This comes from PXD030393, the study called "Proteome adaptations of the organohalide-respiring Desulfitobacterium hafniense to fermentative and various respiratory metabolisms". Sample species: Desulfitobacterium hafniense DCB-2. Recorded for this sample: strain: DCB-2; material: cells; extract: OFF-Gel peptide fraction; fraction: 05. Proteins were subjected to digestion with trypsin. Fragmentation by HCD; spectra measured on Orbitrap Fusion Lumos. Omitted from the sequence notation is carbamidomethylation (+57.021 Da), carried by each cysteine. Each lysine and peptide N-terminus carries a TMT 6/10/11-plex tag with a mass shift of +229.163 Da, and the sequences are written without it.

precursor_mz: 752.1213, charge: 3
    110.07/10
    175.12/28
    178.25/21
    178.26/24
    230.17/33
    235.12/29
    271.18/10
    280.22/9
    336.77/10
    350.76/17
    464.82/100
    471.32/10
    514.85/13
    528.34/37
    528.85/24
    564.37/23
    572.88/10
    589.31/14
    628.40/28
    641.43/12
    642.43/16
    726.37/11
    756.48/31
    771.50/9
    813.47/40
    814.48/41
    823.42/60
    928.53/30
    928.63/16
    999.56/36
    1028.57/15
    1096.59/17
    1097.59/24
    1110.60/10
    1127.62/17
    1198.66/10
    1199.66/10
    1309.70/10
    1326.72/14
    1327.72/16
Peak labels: b4++ at 464.82; y10 at 999.56; intact tag at 230.17; y7 at 756.48; y9 at 928.53; y1 at 175.12; b7++ at 628.40; b5++ at 528.85; b6++ at 564.37; y11 at 1127.62; b2++ at 350.76; b4 at 928.63; y13 iso1 at 1327.72; y6 at 642.43; y13 at 1326.72; y12 iso1 at 1199.66; y13-NH3 at 1309.70; y11-NH3 at 1110.60; y12 at 1198.66; y2-NH3 at 271.18
Call: KLLDQAQAGDNIGALLR
Est. probability: 99%
Mods: only the fixed ones
Chemical formula: C93[13C]8H174N26[15N]2O29
Error: +9.3 ppm
Bonds covered: 9 of 16
From protein: Elongation factor Tu (tuf, B8G1W4)
Location: 270-286
Protein's organism: Desulfitobacterium hafniense
Precursor neutral mass: 2253.342 Da
Order not fixed by the main ion series: K1-L2, L3-D4, G9-D10, I12-L16